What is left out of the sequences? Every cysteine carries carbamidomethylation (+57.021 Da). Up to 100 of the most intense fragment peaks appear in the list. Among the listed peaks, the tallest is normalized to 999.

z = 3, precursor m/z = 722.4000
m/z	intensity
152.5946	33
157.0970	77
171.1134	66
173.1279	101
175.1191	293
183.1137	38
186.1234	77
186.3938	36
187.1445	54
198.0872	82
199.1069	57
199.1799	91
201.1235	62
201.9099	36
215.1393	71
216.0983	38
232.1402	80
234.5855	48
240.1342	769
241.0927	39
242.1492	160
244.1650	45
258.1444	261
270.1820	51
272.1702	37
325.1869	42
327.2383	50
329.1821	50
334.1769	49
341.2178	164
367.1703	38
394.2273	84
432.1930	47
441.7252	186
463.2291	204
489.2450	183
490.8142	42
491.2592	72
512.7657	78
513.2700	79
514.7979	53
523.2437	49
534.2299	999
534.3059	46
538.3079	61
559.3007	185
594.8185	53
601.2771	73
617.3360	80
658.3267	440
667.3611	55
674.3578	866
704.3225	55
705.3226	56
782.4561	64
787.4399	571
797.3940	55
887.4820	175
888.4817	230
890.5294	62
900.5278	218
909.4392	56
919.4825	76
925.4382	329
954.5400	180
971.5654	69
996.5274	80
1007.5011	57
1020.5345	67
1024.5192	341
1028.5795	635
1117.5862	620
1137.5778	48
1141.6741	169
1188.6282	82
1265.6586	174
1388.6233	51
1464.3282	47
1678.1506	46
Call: [Carbamyl]-SQEGRPVQVIGALIGKQEGR
Confidence: 99%
Modifications: carbamylation on the N-terminus | Molecular formula: C91H157N31O30 | Theoretical neutral mass: 2164.1713 Da | Error: +3.2 ppm | Intensity explained: 48% | Precursor neutral mass: 2164.178 Da
Interpreted peaks: y6+ = 674.3578, y10+ = 1028.5795, y7+ = 787.4399, b9+ = 1024.5192, b8+ = 925.4382, y1+ = 175.1191, y8+ = 900.5278, b8++ = 463.2291, y4+ = 489.2450, y9-NH3+ = 954.5400, b12+ = 1265.6586, y11+ = 1141.6741, int QVI = 341.2178, int IGA = 242.1492, y7++ = 394.2273, a9+ = 996.5274, y2+ = 232.1402, y5+ = 617.3360, b9++ isotope = 513.2700, b9++ = 512.7657, int GK = 186.1234, b5+ = 601.2771, y9+ = 971.5654, int IG = 171.1134, b9-NH3+ = 1007.5011, b7+ = 797.3940, y10++ = 514.7979, int VIG = 270.1820, int PVQ = 325.1869, b2-H2O+ = 241.0927

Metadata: Species of origin: Homo sapiens. Recorded for this sample: material: lung tissue; clinical group: lung squamous cell carcinoma tumor; method: label-free LC-MS/MS, Q Exactive, basic reversed-phase fractionation; fraction: bRPLC fraction 08. Enzyme: trypsin. MS/MS fragmentation: HCD.